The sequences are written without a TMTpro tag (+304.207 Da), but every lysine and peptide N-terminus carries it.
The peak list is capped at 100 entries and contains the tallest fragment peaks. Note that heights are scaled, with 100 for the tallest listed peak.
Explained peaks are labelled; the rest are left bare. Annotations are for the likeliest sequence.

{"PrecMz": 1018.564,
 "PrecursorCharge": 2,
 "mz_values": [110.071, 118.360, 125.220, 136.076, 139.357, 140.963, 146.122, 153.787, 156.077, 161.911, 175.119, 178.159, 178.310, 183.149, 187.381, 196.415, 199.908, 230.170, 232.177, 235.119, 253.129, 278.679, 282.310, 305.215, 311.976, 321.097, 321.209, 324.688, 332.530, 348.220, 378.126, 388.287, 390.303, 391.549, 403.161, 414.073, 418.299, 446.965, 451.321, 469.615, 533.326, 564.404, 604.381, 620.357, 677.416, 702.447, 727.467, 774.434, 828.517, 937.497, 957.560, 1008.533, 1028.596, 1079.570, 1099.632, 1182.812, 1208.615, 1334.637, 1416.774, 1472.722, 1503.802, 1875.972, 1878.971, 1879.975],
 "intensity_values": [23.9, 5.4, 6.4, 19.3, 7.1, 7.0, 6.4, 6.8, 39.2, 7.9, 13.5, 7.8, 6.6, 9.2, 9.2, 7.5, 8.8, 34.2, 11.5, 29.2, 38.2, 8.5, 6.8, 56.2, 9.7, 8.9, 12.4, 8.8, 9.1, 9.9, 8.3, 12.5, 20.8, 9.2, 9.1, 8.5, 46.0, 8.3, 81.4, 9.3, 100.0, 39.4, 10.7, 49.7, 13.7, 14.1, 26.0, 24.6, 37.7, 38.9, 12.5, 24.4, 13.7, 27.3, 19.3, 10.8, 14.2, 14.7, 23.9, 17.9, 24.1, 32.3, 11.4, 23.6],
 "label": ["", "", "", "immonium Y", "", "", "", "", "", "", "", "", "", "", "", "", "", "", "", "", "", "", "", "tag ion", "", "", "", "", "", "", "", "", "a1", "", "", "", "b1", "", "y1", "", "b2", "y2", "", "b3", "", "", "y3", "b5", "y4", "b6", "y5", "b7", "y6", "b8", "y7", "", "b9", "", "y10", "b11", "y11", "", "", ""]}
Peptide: LDSPGYAAETYLK
Probability correct: 0.99
Species: Mus musculus; Measured neutral mass: 2035.113 Da; Order taken from the database: P4-G5

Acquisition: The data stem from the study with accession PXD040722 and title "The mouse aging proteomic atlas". The sample is from Mus musculus. Tissue pulverised in liquid nitrogen; whole-tissue lysate in Laemmli buffer or low-soluble fraction after SDS/water washes; S-Trap trypsin digestion, TMT16plex labelling, high-pH RP fractionation; nano-LC C18 on Orbitrap Fusion Lumos, positive DDA. Protein digestion was performed with trypsin. Note that the instrument was Orbitrap Fusion Lumos.